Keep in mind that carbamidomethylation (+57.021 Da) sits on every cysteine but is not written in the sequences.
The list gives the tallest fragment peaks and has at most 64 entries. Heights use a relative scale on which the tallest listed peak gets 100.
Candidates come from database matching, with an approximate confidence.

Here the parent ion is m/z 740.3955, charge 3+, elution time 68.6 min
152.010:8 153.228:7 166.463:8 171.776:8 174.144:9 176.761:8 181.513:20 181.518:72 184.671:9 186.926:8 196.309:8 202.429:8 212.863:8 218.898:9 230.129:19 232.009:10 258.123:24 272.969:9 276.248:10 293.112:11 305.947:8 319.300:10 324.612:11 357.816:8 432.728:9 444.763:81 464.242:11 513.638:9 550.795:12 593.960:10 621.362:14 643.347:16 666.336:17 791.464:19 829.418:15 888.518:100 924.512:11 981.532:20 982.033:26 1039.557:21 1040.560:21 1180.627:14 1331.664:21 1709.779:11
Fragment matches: 230.129 [a2]; 258.123 [b2]; 293.112 [internal YE]; 444.763 [y8++]; 621.362 [y5]; 643.347 [internal PGLFEV]; 666.336 [b11++]; 791.464 [y7]; 829.418 [b7]; 888.518 [y8]; 924.512 [y16++]; 981.532 [y17++]; 982.033 [y17++ 13C]; 1039.557 [b9]; 1040.560 [b9 13C]; 1180.627 [y10]; 1331.664 [b11]
Likeliest peptide: AWNSEKLPIYEPGLFEVVK (very likely)
Modified residues: none; Molecular formula: C106H159N23O29; Mass error: -1.2 ppm; Intensity explained: 59%; Protein match: UDP-glucose 6-dehydrogenase (EZY12, A2PZC3); Residues: 40-58; Precursor neutral mass: 2218.165 Da; Stretches of unproven order: A1-W2, S4-L7, P8-I9, Y10-E11, G13-L14, F15-K19

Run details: The sample comes from Chlamydomonas reinhardtii. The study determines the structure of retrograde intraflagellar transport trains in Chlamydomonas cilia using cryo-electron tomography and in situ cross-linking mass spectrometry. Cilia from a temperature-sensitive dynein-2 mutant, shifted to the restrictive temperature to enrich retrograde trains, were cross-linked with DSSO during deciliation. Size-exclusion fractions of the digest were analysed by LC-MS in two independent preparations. Recorded for this sample: strain: CC-4422 (dhc1b-3, mt+); genotype: dhc1b-3 temperature-sensitive dynein-2 heavy chain mutant; material: cilia; treatment: 34 °C for 10 hours, in situ DSSO cross-linking; medium: Tris-acetate-phosphate (TAP); extract: DSSO cross-linked peptides, size exclusion chromatography fraction; fraction: SEC C4. The digesting enzyme was trypsin. Run on Orbitrap Eclipse.